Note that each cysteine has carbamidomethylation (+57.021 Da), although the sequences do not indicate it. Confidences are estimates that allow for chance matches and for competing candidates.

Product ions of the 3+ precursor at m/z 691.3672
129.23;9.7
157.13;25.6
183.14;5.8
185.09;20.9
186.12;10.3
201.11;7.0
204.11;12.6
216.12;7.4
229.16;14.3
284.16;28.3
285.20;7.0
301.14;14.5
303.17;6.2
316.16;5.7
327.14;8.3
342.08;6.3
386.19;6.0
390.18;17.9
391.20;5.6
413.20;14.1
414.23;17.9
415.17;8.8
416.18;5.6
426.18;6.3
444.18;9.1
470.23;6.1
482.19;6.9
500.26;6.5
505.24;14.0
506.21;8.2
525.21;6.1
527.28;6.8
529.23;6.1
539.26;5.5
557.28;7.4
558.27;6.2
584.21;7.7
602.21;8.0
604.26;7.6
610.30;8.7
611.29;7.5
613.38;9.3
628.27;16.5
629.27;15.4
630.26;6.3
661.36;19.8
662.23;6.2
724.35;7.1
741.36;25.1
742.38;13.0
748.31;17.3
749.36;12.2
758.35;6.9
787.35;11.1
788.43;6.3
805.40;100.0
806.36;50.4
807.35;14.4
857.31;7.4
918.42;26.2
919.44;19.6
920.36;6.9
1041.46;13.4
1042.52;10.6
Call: AIVESQIGQDLLGSGVDSVGK (confident, 99%)
Formula: C88H150N24O33
Calculated mass: 2071.0797 Da
From protein: Peptidase M16C associated (Tery_1179, Q116N7)
Residues the ladder does not order: A1-I2, G8-D10, G20-K21
Fragment matches: 204.11 is y2+, 303.17 is y3+, 390.18 is y4+, 505.24 is y5+, 604.26 is y6+, 661.36 is y7+, 748.31 is y8+, 805.40 is y9+, 918.42 is y10+, 185.09 is b2+, 284.16 is b3+, 413.20 is b4+, 500.26 is b5+, 628.27 is b6+, 741.36 is b7+, 1041.46 is b10+, 482.19 is b5-H2O+, 610.30 is b6-H2O+, 724.35 is b7-NH3+, 157.13 is a2+, 787.35 is y9-H2O+ or y16++, 391.20 is y4+ iso1, 662.23 is y7+ iso1, 742.38 is b7+ iso1, 806.36 is y9+ iso1, 919.44 is y10+ iso1, 1042.52 is b10+ iso1

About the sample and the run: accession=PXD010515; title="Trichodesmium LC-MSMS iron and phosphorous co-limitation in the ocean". Organism: Trichodesmium erythraeum IMS101. Sample details: strain: IMS101. The digesting enzyme was trypsin. The data come from Orbitrap Fusion. Expect fragment mass errors of up to 0.5 m/z.